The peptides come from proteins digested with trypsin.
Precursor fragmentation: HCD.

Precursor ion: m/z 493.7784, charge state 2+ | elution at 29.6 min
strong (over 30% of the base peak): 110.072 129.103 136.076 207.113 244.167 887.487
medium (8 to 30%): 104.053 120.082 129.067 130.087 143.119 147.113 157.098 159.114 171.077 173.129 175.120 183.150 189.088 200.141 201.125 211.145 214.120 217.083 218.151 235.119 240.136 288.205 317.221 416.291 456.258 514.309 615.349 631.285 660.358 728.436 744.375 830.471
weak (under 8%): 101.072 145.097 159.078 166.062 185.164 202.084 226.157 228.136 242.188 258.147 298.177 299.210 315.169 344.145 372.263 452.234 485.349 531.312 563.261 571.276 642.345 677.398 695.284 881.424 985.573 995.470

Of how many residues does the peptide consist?
Peptide length = 10 residues.

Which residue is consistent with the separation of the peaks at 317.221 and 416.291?
The distance between the peaks is 99.070, which fits the residue mass of valine (V), 99.068.

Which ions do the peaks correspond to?
- a2, 129.103
- y9, 887.487
- y6, 660.358
- y1, 147.113
- b2, 157.098
- y8, 830.471
- b3, 214.120
- y1-NH3, 130.087
- y3, 317.221
- y2-H2O, 200.141
- y4, 416.291
- y2-NH3, 201.125
- y2, 218.151
- y3-H2O, 299.210
- b6, 571.276
- internal EDV, 344.145
- y5, 531.312
- internal GGI, 228.136
- y6-H2O, 642.345

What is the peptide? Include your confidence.
VGGIEDVVAK
Match probability: 90%
Alternative assignments: n/a

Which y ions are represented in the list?
y1, y2, y3, y4, y5, y6, y8 and y9.